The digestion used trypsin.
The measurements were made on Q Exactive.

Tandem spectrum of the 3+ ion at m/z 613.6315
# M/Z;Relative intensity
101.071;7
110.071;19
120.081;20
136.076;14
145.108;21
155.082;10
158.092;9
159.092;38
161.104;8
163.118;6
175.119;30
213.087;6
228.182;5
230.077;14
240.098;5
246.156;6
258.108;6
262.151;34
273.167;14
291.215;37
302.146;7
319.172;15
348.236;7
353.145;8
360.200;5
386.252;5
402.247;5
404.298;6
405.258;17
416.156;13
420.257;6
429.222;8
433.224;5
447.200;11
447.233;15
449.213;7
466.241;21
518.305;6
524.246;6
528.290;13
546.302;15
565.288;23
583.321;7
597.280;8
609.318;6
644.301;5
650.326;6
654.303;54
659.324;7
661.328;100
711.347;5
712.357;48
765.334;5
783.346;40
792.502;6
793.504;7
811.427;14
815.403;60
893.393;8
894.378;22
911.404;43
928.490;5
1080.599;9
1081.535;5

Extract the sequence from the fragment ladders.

The uncharged mass of the precursor at m/z 613.6315 (3+) is 1837.873 Da.

y fragments, read from the C-terminus, starting with one water and one proton (19.018):
y1 175.119: +156.101 = R
y2 262.151: +87.032 = S
y3 319.172: +57.021 = G
y4 466.241: +147.069 = F
y5 597.280: +131.039 = M
y6 654.303: +57.023 = G
y7 783.346: +129.043 = E
y8 911.404: +128.058 = Q
What remains between the final y ion and the whole peptide (MH+)? 927.48 = a gap, not read here

b series, read from the N-terminus, starting from a proton (1.007):
b1 273.167: +272.160 = Q with the terminal +144.10
b2 360.200: +87.033 = S
b3 447.233: +87.033 = S
b4 546.302: +99.069 = V
b5 661.328: +115.026 = D
b7 815.403: +154.075 = possibly G + P
b8 928.490: +113.087 = L/I

Together the steps give (itraq4)-QSSVD(154.075 Da)LQEGMFGSR, with each open stretch written as its mass. Any L could be I.

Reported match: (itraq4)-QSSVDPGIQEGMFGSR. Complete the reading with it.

154.075: PG, 154.074 by calculation
Peptide mass: 1837.875 Da (calculated).

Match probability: 0.99
Fragment ions: 101.071 (immonium Q); 120.081 (immonium F); 145.108 (intact tag); 155.082 (int PG); 158.092 (y1-NH3); 175.119 (y1); 213.087 (int DP); 240.098 (int QE-H2O); 258.108 (int QE); 262.151 (y2); 273.167 (b1); 302.146 (y3-NH3); 319.172 (y3); 360.200 (b2); 429.222 (b3-H2O); 447.200 (y8-H2O^2); 447.233 (b3); 449.213 (y4-NH3); 466.241 (y4); 518.305 (a4); 528.290 (b4-H2O); 546.302 (b4); 597.280 (y5); 644.301 (b5-NH3); 654.303 (y6); 661.328 (b5); 765.334 (y7-H2O); 783.346 (y7); 815.403 (b7); 893.393 (y8-H2O); 894.378 (y8-NH3); 911.404 (y8); 928.490 (b8)